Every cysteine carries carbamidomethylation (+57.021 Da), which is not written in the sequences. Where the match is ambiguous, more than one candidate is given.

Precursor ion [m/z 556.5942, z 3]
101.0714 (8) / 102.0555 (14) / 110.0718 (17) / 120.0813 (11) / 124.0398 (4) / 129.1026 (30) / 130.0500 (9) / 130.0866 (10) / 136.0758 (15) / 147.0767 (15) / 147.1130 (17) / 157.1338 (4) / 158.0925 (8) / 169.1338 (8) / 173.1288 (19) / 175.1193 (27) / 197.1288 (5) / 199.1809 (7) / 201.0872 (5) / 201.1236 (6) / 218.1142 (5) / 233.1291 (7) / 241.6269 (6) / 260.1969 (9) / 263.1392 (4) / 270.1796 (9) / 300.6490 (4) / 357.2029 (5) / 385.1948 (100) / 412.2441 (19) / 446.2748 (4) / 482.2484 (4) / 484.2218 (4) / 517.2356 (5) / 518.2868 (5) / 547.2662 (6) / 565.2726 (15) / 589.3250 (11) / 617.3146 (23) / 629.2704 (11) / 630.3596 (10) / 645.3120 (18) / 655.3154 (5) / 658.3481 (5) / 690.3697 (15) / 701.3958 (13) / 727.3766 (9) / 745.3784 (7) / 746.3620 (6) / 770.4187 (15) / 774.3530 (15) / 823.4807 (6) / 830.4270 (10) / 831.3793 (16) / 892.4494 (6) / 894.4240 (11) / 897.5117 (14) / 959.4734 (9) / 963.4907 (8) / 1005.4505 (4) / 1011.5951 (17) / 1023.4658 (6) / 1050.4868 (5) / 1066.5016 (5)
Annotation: 147.1130 = y1 | 260.1969 = y2 | 518.2868 = y4 | 589.3250 = y5 | 690.3697 = y6 | 894.4240 = y8 | 1023.4658 = y9 | 385.1948 = b3 | 482.2484 = b4 | 241.6269 = b4++ | 645.3120 = b5 | 774.3530 = b6 | 831.3793 = b7 | 129.1026 = y1-H2O | 130.0866 = y1-NH3 | 830.4270 = y8-CH4SO | 959.4734 = y9-CH4SO | 1005.4505 = y9-H2O | 357.2029 = a3 | 617.3146 = a5 | 746.3620 = a6 | 102.0555 = imm E | 136.0758 = imm Y
Matches:
  RNNPYEGM[Oxidation]TAEEIK (0.99)
Modifications: oxidation on M8 | Monoisotopic mass: 1666.7621 Da | Precursor mass error: -0.8 ppm | Share of listed intensity explained: 49% | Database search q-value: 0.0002 | Protein match: STI1 domain-containing protein (Tb06.4F7.320, Q585Z8) | Location: 129-142 | Precursor neutral mass: 1666.761 Da

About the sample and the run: Sample: Trypanosoma brucei. Proteolytic enzyme: trypsin. MS/MS acquired on Q Exactive. Fragments with a clear isotope pattern were recalculated as singly charged ions.